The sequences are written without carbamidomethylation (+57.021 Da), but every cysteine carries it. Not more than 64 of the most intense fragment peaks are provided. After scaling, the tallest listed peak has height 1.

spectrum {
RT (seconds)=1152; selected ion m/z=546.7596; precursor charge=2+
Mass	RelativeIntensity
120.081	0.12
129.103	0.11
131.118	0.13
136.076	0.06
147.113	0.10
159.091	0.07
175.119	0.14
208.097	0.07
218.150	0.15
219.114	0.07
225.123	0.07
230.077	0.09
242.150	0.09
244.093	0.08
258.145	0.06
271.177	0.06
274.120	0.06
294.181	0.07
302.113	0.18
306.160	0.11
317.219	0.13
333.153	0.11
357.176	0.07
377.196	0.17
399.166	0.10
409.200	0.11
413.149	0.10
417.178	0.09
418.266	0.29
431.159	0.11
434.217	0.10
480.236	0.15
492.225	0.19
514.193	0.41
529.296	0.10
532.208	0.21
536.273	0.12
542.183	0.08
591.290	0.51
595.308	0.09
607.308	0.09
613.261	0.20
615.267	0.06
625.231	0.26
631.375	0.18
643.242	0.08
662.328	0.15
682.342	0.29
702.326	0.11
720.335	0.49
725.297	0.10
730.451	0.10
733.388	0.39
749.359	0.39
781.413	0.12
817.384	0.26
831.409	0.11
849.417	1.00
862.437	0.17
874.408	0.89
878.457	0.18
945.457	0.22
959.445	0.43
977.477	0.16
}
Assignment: FAGPEVDAMR
ID confidence: 0.99
Share of listed intensity explained: 30%; Backbone bonds with an ion: 9 of 9; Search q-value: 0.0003; Source protein: PCI domain-containing protein (PPAR00522_LOCUS14020, A0A7S0V359); Protein positions: 275-284; Measured neutral mass: 1091.505 Da
Explained peaks:
y1: 175.119
y2: 306.160
y3: 377.196
y4: 492.225
y5: 591.290
y6: 720.335
y7: 817.384
y7++: 409.200
y8: 874.408
y9: 945.457
b2: 219.114
y6-H2O: 702.326
internal-VDAM: 417.178
imm(F): 120.081

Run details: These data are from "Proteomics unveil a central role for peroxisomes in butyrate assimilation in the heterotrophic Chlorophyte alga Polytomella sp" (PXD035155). Organism of origin: Polytomella sp. SAG 198.80. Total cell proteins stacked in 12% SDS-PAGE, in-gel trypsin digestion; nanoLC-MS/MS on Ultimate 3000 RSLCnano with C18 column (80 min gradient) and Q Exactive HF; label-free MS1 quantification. Recorded for this sample: strain: SAG 198.80; material: cells; medium: HAP medium with acetate (1 gC/L); time: exponential growth phase. Digestion of the proteins employed trypsin. Mass spectrometer used: Q Exactive HF.